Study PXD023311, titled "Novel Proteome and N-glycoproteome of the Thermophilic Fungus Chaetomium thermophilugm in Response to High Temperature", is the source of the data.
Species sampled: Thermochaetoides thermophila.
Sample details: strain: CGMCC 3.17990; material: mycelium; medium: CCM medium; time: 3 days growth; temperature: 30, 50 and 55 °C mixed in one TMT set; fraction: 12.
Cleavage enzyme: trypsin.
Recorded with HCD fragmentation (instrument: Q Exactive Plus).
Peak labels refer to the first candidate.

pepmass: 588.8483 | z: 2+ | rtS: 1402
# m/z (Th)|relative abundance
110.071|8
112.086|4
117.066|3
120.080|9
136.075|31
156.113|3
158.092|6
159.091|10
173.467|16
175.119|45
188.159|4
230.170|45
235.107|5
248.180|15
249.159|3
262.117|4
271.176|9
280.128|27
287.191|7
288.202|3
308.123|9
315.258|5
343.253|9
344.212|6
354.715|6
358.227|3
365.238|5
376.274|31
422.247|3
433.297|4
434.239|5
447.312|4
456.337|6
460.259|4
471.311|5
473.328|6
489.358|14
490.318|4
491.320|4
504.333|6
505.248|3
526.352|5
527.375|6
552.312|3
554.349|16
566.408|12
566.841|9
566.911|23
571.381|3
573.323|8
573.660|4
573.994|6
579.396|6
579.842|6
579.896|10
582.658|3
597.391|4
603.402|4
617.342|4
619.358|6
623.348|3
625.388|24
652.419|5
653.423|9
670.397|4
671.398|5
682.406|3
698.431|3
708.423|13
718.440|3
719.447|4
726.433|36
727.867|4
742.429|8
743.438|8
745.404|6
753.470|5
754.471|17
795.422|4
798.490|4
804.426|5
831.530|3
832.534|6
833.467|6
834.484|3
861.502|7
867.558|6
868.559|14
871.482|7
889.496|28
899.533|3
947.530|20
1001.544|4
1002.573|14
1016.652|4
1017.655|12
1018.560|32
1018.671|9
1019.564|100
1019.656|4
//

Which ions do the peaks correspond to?
y1 = 175.119, cleaved tag = 230.170, b6 = 726.433, imm(Y) = 136.075, b7 = 889.496, b5 = 625.388, b4 = 554.349, b8 = 1002.573, b6-H2O = 708.423, y2-NH3 = 271.176, b7-H2O = 871.482, b1 = 287.191, a7 = 861.502, precursor-H2O++ = 579.842, y1-NH3 = 158.092, b2 = 344.212, y3-NH3 = 434.239, a4 = 526.352, imm(R-NH3) = 112.086, a5 = 597.391, y2 = 288.202, y4 = 552.312, y5 = 623.348

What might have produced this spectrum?
[TMT6plex]-GGPLATYLR 99%

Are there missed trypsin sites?
Count: 0.

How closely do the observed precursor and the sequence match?
-3.8 ppm, based on a calculated m/z of 588.8506.